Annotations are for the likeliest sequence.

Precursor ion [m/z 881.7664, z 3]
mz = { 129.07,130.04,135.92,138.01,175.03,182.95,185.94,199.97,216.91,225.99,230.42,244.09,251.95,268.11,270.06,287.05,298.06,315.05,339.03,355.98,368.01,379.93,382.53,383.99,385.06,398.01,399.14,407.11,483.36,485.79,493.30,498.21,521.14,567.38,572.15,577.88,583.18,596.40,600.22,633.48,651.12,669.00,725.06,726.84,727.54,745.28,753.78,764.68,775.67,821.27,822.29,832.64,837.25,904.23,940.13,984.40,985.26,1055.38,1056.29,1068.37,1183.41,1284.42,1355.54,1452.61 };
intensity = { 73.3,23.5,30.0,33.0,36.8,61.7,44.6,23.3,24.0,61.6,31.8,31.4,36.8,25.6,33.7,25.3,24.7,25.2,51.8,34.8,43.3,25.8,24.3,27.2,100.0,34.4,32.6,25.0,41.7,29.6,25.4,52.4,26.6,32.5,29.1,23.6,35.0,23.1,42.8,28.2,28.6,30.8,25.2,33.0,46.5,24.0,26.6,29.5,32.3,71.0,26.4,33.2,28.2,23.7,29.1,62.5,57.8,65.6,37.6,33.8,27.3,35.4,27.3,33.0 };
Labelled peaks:
175.03  y1
385.06  y3
498.21  y4
382.53  y6++
821.27  y7
984.40  y8
1055.38  y9
1183.41  y10
1284.42  y11
1355.54  y12
1452.61  y13
726.84  y13++
199.97  b2
315.05  b3
596.40  b11++
940.13  b18++
270.06  y2-H2O
182.95  b2-NH3
383.99  b4-H2O
287.05  a3
135.92  immonium Y
822.29  y7 isotope
1056.29  y9 isotope
Peptide matches:
- AQDSEPK[+43.0058]SFSAPATQAYGHEIPLR - 0.85
Formula: C115H175N33O39
Intensity explained: 40%
Backbone bonds with an ion: 13 of 23
Source protein: Tensin-1 (TNS1, Q9HBL0)
Location: 1143-1166
Protein's organism: Homo sapiens
Measured neutral mass: 2642.277 Da
Residues whose order the peaks leave open: A1-Q2, S4-A11, H19-E20, P22-L23

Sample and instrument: The material is from Homo sapiens. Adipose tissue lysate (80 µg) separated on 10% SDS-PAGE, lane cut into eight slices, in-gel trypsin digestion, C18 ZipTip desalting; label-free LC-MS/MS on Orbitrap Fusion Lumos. Experimental condition: run type: fraction series; material: subcutaneous adipose tissue; fraction: gel slice 1. The digesting enzyme was trypsin. The instrument used was Orbitrap Fusion Lumos. Fragments were measured at unit resolution, so match them within 0.5 m/z.